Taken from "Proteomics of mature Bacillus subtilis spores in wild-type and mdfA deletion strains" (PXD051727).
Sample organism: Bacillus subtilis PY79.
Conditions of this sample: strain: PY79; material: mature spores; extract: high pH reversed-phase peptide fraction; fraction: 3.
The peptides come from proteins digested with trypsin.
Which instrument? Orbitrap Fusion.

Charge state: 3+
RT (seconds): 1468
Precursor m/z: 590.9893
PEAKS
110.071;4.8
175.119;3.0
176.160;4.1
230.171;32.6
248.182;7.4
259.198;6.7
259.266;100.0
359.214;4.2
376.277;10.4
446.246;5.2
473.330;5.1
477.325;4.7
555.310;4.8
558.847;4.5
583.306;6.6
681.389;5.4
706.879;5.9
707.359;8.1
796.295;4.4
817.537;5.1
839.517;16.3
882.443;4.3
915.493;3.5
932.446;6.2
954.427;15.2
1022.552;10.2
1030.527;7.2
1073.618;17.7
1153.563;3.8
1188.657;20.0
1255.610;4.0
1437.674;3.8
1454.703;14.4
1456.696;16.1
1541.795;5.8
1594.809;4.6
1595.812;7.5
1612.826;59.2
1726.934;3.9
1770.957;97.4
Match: [TMT6plex]-ESHPHDVQITK[TMT6plex], carrying a sodium ion in place of a proton (+21.982 Da) at an undetermined site, good, 90%
Interpreted peaks:
110.071: imm(H)
230.171: intact tag
359.214: b1
376.277: y1
446.246: b2
477.325: y2
555.310: a3
583.306: b3
706.879: y10²⁺
817.537: y5
954.427: b6
1188.657: y8
1770.957: prec